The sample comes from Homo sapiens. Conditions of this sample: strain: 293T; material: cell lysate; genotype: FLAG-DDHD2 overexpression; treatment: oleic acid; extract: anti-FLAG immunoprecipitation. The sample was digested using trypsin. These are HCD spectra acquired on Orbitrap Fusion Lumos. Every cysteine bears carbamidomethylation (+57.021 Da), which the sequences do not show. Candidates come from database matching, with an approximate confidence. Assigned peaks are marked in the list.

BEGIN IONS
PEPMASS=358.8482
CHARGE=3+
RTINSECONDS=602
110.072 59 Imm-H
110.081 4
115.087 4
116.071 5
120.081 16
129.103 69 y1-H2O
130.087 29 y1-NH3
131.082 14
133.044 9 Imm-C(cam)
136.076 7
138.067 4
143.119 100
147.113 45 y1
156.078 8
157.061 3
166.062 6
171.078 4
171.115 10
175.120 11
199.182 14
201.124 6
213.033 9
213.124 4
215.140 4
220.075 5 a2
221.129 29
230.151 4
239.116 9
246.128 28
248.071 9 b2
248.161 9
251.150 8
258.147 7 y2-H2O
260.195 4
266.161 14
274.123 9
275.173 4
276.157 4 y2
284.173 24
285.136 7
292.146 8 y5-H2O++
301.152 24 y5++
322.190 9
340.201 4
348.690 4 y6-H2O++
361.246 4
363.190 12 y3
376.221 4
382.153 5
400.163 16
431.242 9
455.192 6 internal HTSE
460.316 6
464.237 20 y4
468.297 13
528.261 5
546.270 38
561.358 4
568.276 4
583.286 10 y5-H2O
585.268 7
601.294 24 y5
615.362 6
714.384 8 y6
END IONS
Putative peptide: SCLIHTSEK [confident]
Molecular formula: C44H75N13O16S; Bond coverage: 7 of 8; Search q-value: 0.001; Protein: Zinc transporter ZIP6 (SLC39A6, Q13433); Organism: Homo sapiens